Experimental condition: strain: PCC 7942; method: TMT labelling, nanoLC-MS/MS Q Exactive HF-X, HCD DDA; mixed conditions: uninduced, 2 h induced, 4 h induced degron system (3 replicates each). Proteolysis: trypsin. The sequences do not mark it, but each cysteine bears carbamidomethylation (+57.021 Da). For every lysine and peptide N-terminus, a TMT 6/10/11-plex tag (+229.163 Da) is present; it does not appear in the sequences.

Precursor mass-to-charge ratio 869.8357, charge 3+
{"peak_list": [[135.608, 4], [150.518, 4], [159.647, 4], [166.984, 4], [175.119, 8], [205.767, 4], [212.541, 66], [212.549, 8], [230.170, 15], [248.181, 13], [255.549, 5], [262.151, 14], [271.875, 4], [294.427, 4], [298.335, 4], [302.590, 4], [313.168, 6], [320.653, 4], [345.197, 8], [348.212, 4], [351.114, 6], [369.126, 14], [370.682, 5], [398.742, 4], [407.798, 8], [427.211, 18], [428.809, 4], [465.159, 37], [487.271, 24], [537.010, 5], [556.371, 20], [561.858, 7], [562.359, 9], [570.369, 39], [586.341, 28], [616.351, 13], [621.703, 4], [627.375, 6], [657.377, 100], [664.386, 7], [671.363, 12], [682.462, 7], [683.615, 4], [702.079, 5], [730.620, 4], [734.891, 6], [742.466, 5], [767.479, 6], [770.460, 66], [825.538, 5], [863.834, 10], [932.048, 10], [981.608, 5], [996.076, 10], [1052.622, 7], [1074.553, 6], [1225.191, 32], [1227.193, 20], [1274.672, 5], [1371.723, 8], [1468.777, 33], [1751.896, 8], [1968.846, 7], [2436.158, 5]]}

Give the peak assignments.
175.119,y1
230.170,cleaved tag
262.151,y2
428.809,b3 2+
561.858,b6-NH3 2+
562.359,b6-NH3 2+ M+1
570.369,b6 2+
734.891,y14 2+
767.479,b10 2+
863.834,precursor-H2O 3+
932.048,b14 2+
996.076,b15 2+
1052.622,b16 2+
1074.553,y10
1274.672,y12
1371.723,y13
1468.777,y14
1751.896,y17

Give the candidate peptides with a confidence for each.
KLRPGEPPTVSGGQQLLESR
Confidence: confident, 99%

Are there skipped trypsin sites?
Cleavage was missed after K1, for a total of 1.